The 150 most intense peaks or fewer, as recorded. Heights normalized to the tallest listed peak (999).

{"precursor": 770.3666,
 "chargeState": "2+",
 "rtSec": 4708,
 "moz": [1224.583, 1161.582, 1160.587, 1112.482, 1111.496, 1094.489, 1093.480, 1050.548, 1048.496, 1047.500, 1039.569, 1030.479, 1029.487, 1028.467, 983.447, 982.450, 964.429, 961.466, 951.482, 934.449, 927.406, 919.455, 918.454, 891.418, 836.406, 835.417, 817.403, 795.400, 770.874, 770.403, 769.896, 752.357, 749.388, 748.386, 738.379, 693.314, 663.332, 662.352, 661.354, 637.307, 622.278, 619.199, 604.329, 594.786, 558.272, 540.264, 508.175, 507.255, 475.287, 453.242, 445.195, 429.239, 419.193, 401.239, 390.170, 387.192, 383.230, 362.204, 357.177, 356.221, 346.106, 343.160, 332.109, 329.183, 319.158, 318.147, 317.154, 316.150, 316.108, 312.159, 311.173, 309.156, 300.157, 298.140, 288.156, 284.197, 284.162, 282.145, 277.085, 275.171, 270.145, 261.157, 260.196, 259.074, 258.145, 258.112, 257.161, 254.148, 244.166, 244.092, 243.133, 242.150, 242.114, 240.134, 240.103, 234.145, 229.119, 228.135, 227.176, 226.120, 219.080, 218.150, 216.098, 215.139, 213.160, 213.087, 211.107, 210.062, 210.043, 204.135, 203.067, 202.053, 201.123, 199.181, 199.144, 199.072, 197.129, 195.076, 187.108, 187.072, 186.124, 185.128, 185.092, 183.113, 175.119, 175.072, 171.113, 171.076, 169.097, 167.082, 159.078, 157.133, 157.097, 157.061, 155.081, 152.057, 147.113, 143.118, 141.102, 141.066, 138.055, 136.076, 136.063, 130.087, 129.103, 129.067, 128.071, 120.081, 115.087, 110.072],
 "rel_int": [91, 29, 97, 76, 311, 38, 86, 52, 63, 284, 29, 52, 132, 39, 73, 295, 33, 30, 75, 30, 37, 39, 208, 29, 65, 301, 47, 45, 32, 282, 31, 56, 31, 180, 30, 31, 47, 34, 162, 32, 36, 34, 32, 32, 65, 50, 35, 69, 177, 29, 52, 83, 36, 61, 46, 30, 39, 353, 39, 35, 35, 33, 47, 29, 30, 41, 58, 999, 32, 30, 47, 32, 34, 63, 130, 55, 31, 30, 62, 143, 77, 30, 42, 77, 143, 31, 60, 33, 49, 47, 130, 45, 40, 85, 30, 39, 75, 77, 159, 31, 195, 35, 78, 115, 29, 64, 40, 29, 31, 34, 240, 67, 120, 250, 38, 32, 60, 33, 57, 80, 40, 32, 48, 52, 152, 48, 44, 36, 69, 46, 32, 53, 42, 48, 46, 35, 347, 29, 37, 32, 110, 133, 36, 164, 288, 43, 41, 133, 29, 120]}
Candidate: SDLLEM[+15.9949]SSGELSQK
Certainty: firm
Modified residues: oxidation on M6; Chemical formula: C62H106N16O27S; Calculated monoisotopic mass: 1538.7134 Da; Mass error: +3.4 ppm; Order not fixed by the main ion series: S1-D2
Peak labels: b3 316.150, y3 362.204, y1 147.113, y10 1111.496, y8 835.417, y9 982.450, y1-18 129.103, y10-64 1047.500, internal LL-28 199.181, b2 203.067, y9-64 918.454, y7 748.386, y4 475.287, y1-17 130.087, y6 661.354, internal LL 227.176, y2 275.171, y2-17 258.145, a3 288.156, internal LE 243.133, internal LS 201.123, internal LE-28 215.139, y11-64 1160.587, y11 1224.583, y10-18 1093.480, b4 429.239, internal GE 187.072, internal SQ 216.098, internal EM[+15.9949]-18 259.074, internal DL 229.119, y9+i 983.447, b5 558.272, b3-18 298.140, y10-64+i 1048.496, internal EM[+15.9949] 277.085, a4 401.239, y2-18 257.161, b3+i 317.154, internal LS-18 183.113, b5-18 540.264, a2 175.072, internal LSQ-18 311.173, y8-18 817.403, internal LEM[+15.9949] 390.170, y9-64+i 919.455, y10-18+i 1094.489, internal LLE 356.221, internal GEL 300.157, y6+i 662.352, y5 604.329, internal GE-28 159.078, y7+i 749.388, internal GEL-18 282.145, y11-64+i 1161.582, internal LSQ 329.183

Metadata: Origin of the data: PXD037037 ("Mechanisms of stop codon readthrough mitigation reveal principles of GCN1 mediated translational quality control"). The study covers Caenorhabditis elegans and Homo sapiens. Digestion was done with trypsin. Measured on Q Exactive HF (HCD).